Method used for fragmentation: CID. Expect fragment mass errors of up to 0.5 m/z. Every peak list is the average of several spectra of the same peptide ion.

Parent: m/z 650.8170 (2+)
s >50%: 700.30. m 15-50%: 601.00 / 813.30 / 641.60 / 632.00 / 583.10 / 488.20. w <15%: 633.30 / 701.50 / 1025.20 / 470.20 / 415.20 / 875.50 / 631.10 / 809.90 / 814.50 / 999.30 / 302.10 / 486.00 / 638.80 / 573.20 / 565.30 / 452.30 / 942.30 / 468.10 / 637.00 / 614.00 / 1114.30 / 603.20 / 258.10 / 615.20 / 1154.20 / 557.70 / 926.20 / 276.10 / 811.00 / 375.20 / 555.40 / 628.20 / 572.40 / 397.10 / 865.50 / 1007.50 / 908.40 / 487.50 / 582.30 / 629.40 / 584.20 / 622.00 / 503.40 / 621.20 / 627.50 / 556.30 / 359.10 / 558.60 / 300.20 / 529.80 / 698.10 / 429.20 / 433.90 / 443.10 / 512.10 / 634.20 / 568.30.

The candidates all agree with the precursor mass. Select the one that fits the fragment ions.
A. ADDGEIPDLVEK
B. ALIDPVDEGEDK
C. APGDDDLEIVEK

Answer: A
b and y ions with a match: 18 for A, 3 for B and 8 for C.

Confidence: confident
Ions assigned: 258.10 (y2-H2O) | 276.10 (y2) | 302.10 (b3) | 375.20 (y3) | 470.20 (y4-H2O or b5-H2O) | 488.20 (y4) | 557.70 (y10²⁺) | 573.20 (a6) | 583.10 (b6-H2O) | 584.20 (b6-H2O 13C) | 601.00 (b6) | 603.20 (y5) | 641.60 (precursor-H2O²⁺) | 700.30 (y6) | 813.30 (y7) | 926.20 (b9) | 942.30 (y8) | 999.30 (y9) | 1025.20 (b10) | 1114.30 (y10) | 1154.20 (b11)